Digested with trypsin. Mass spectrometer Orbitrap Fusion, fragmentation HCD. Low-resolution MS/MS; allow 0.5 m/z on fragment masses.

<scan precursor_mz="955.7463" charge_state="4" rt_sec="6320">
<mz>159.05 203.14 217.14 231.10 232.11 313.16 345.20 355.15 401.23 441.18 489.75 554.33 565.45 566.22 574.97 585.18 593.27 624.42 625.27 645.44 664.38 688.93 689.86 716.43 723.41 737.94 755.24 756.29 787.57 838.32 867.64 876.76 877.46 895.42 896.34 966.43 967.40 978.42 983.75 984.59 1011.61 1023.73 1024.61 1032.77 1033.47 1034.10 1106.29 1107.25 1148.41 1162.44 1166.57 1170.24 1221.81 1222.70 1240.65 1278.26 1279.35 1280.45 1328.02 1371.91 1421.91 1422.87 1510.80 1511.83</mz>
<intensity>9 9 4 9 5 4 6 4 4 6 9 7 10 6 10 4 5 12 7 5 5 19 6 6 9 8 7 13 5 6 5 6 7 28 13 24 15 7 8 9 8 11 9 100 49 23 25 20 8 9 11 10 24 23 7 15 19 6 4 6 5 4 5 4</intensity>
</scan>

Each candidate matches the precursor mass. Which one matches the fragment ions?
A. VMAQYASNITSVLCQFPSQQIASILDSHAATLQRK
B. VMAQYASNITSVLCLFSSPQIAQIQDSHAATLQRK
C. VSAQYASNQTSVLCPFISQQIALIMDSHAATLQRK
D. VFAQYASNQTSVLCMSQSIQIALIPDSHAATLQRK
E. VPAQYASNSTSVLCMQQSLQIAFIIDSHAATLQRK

A = VMAQYASNITSVLCQFPSQQIASILDSHAATLQRK. Matching b and y ions: 24 for A, 16 for B, 6 for C, 6 for D and 8 for E.

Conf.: very high
Fragment assignments: {"a2": 203.14, "b2": 231.10, "b9++": 489.75, "b5": 593.27, "y5": 645.44, "b6": 664.38, "y19+++": 688.93, "y6": 716.43, "a7": 723.41, "y20+++": 737.94, "y14++": 756.29, "y7": 787.57, "y16++": 876.76, "b9": 978.42, "y9": 1011.61, "y19-H2O++": 1023.73, "y19++": 1032.77, "y20++": 1106.29, "b11-H2O": 1148.41, "b11": 1166.57, "y21++": 1170.24, "y22++": 1221.81, "y23++": 1278.26, "y24++": 1328.02, "y14": 1510.80, "y14 iso1": 1511.83}